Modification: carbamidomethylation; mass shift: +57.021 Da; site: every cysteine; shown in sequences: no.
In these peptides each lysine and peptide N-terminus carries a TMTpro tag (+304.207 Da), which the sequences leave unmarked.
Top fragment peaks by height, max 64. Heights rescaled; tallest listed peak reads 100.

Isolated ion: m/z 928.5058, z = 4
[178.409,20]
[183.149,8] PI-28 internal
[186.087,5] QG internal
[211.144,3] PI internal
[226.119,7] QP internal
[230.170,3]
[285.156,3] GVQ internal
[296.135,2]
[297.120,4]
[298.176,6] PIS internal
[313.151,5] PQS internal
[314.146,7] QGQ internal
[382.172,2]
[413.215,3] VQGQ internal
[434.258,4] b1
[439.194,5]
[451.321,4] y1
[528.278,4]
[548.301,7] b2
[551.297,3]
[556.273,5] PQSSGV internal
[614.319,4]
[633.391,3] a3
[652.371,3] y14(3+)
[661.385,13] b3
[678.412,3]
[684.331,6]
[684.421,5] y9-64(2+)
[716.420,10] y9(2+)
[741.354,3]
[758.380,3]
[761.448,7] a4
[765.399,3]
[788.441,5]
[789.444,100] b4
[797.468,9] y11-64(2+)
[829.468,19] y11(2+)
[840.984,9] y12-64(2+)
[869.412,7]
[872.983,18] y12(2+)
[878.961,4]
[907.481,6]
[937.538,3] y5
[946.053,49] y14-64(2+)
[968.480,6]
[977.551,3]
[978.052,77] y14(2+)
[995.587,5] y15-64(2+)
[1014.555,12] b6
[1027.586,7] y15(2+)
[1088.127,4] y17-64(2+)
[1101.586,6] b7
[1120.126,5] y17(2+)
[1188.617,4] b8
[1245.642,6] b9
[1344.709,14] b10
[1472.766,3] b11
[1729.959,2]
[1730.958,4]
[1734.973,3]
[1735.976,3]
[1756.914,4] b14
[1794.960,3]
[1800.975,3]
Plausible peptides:
* ENLQPQSSGVQGQVPISPEPLQRPEM[Oxidation]LK (99%)
Modifications: oxidation on M26
Precursor mass error: -0.5 ppm
Explained intensity: 80%
Cleavages seen: 17 of 27
Protein match: CUE domain-containing protein 2 (CUEDC2, Q9H467)
Protein positions: 94-121
Organism: Homo sapiens
Observed mass: 3709.994 Da

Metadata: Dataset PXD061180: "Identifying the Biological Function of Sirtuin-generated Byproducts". The sample was obtained from Homo sapiens. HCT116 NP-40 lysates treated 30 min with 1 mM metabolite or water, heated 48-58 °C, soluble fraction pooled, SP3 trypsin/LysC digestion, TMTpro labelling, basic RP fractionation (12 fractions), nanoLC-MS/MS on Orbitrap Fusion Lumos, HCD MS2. Sample details: strain: HCT116; material: cell lysate; extract: soluble fraction after 48-58 °C heat gradient; multiplexed treatments: water control, O-acetyl-ADP-ribose, ADP-ribose, nicotinamide, NAD, AMP (1 mM each). Protease: trypsin. Tandem mass spectra were obtained on Orbitrap Fusion Lumos by means of HCD fragmentation.